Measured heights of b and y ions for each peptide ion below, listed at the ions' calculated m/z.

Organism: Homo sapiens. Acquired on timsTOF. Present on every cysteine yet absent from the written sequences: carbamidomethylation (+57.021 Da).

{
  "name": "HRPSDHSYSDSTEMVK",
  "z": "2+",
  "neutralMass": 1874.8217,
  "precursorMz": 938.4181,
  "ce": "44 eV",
  "mz_array": [294.167,377.222,593.279,607.312,694.344,809.371,1182.492],
  "intensity_array": [0.75,0.54,1.00,0.14,0.73,0.58,0.82],
  "ann": ["b2+","y3+","b5+","y5+","y6+","y7+","b10+"]
}

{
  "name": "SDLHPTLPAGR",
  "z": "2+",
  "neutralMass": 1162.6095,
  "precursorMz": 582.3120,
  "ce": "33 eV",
  "mz_array": [400.230,453.209,614.362,711.415,764.394,848.474],
  "intensity_array": [0.32,0.27,0.19,1.00,0.12,0.13],
  "ann": ["y4+","b4+","y6+","y7+","b7+","y8+"]
}

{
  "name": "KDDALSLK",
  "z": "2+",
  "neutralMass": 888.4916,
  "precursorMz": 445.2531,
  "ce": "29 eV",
  "mz_array": [347.229,430.193,460.313,531.350,543.277,630.309,646.377,761.404],
  "intensity_array": [0.42,0.59,0.44,0.89,0.41,0.37,0.39,1.00],
  "ann": ["y3+","b4+","y4+","y5+","b5+","b6+","y6+","y7+"]
}

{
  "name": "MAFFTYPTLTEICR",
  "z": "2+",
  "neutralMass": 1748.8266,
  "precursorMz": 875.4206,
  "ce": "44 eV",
  "mz_array": [203.085,350.153,448.234,497.222,577.276,598.269,678.324,761.333,791.408,892.456,989.508,1072.517,1152.572,1253.620,1400.688],
  "intensity_array": [0.40,0.30,0.28,0.41,0.21,0.50,0.35,0.18,0.07,0.48,1.00,0.03,0.34,0.49,0.22],
  "ann": ["b2+","b3+","y3+","b4+","y4+","b5+","y5+","b6+","y6+","y7+","y8+","b9+","y9+","y10+","y11+"]
}

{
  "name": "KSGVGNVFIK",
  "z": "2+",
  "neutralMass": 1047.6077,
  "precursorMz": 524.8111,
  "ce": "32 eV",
  "mz_array": [260.197,372.224,407.265,429.246,506.334,543.289,642.357,677.398,776.466,789.425,833.488,902.509,920.520],
  "intensity_array": [0.86,0.52,0.33,1.00,0.91,0.56,0.86,0.51,0.46,0.60,1.00,0.41,0.65],
  "ann": ["y2+","b4+","y3+","b5+","y4+","b6+","b7+","y6+","y7+","b8+","y8+","b9+","y9+"]
}

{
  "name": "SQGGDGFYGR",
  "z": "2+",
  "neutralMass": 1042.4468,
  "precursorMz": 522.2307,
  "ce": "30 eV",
  "mz_array": [395.204,542.272,599.294,714.321,771.342,828.363],
  "intensity_array": [0.38,0.08,0.30,0.15,0.03,1.00],
  "ann": ["y3+","y4+","y5+","y6+","y7+","y8+"]
}

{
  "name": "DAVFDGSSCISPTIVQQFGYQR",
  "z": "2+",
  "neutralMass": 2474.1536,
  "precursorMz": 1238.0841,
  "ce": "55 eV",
  "mz_array": [466.241,523.262,605.257,670.331,779.321,926.448,939.351,1025.516,1052.435,1139.467,1337.568],
  "intensity_array": [0.33,1.00,0.10,0.51,0.48,0.30,0.77,0.46,0.45,0.22,0.23],
  "ann": ["y3+","y4+","b6+","y5+","b8+","y7+","b9+","y8+","b10+","b11+","b13+"]
}

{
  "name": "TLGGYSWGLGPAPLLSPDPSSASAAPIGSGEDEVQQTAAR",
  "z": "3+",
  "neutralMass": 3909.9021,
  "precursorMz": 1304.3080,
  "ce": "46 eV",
  "mz_array": [418.241,546.299,579.277,674.358,779.379,814.897,850.416,902.469,935.462,972.966,992.484,1017.496,1065.009,1160.573,1171.049,1203.560,1214.565,1370.710,1483.794,1488.731,1667.879],
  "intensity_array": [0.64,0.58,0.48,0.56,0.60,0.39,0.49,0.28,0.35,0.46,0.20,0.39,0.46,0.15,0.68,0.39,1.00,0.26,0.16,0.61,0.32],
  "ann": ["y4+","y5+","b6+","y6+","y15++","y16++","y17++","y8+","b9+","y20++","b10+","y9+","y22++","b12+","y24++","y11+","y25++","b14+","b15+","y31++","b17+"]
}

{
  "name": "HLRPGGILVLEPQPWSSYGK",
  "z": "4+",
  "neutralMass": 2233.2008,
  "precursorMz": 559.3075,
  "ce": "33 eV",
  "mz_array": [412.701,422.761,454.230,472.295,528.837,541.262,561.326,593.359,618.347,727.341,731.431,824.394,844.515,943.584],
  "intensity_array": [0.57,0.64,0.54,1.00,0.60,0.65,0.14,0.42,0.21,0.51,0.36,0.33,0.25,0.40],
  "ann": ["y7++","b8++","y4+","b9++","b10++","y5+","b5+","b11++","b6+","y6+","b7+","y7+","b8+","b9+"]
}

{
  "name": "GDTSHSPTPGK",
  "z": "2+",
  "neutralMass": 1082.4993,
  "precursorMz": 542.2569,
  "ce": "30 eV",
  "mz_array": [301.187,499.287,585.226,586.320,783.327,937.401],
  "intensity_array": [0.86,0.98,1.00,0.42,0.80,0.86],
  "ann": ["y3+","y5+","b6+","y6+","b8+","b10+"]
}

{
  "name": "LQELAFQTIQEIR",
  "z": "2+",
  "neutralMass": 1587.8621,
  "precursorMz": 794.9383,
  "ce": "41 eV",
  "mz_array": [242.150,288.203,371.193,417.246,484.277,545.304,555.314,658.388,702.382,759.436,830.441,887.495,931.488,1034.563,1044.572,1105.600,1218.684,1347.727],
  "intensity_array": [0.38,0.43,1.00,0.31,0.64,0.52,0.35,0.14,0.31,0.38,0.39,0.36,0.10,0.67,0.67,0.16,0.23,0.40],
  "ann": ["b2+","y2+","b3+","y3+","b4+","y4+","b5+","y5+","b6+","y6+","b7+","y7+","b8+","y8+","b9+","y9+","y10+","y11+"]
}

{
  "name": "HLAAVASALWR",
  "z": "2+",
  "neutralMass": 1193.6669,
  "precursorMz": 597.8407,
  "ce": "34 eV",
  "mz_array": [251.150,322.187,361.198,393.224,632.352,703.389,802.457,873.494,944.531,1057.615],
  "intensity_array": [1.00,0.52,0.54,0.45,0.39,0.45,0.39,0.84,0.62,0.35],
  "ann": ["b2+","b3+","y2+","b4+","y5+","y6+","y7+","y8+","y9+","y10+"]
}

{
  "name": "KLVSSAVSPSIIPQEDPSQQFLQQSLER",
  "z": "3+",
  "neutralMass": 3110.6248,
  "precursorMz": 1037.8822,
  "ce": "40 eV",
  "mz_array": [175.119,304.162,417.246,428.287,478.774,504.278,591.858,632.336,685.424,730.878,760.395,768.935,772.456,788.392,852.913,873.479,956.541,965.469,1020.547,1022.011,1046.550,1069.625,1148.606,1170.595,1182.709,1240.655,1304.684,1348.201],
  "intensity_array": [0.37,0.78,0.63,0.22,0.44,0.56,0.50,0.55,0.14,0.39,0.59,0.46,0.64,0.29,0.73,0.17,0.27,1.00,0.41,0.46,0.42,0.37,0.07,0.77,0.08,0.59,0.50,0.56],
  "ann": ["y1+","y2+","y3+","b4+","b10++","y4+","b12++","y5+","b7+","y12++","y6+","b15++","b8+","y13++","y14++","y7+","b10+","y16++","y8+","y17++","b20++","b11+","y9+","y20++","b12+","b23++","b24++","b25++"]
}